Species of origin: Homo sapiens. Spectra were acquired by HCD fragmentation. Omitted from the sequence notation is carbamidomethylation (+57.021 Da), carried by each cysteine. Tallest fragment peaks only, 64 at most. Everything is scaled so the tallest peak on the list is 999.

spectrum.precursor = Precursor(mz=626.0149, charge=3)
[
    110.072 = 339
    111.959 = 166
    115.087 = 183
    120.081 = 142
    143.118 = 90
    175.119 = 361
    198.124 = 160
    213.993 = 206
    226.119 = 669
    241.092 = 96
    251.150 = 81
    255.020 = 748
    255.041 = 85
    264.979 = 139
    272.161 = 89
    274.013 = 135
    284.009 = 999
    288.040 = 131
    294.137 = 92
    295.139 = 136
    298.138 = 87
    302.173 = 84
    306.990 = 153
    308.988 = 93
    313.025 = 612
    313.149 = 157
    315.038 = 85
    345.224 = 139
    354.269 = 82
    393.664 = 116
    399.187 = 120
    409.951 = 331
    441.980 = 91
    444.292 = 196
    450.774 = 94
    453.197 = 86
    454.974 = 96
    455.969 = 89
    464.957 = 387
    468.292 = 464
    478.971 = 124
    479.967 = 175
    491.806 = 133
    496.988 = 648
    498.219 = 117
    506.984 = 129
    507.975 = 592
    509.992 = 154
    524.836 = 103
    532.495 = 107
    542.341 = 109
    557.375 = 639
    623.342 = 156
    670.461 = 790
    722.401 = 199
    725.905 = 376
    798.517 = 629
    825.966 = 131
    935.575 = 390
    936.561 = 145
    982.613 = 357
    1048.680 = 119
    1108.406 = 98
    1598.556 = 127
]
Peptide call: PQSITADDLHQLLVVAR [0.99]
Modified residues: none | Formula: C82H138N24O26 | Monoisotopic mass: 1875.0214 Da | Explained intensity: 38% | Backbone bonds with an ion: 11 of 16 | Protein match: Mini-chromosome maintenance complex-binding protein (MCMBP, Q9BTE3) | Taxon: Homo sapiens | Observed mass: 1875.023 Da
Matched peaks: 110.07: imm(H); 175.12: y1; 198.12: a2; 226.12: b2; 295.14: b3-18; 302.17: int(SIT); 313.15: b3; 345.22: y3; 444.29: y4; 468.29: y8^2+; 524.84: y9^2+; 557.38: y5; 670.46: y6; 725.91: y13^2+; 798.52: y7; 825.97: y15^2+; 935.58: y8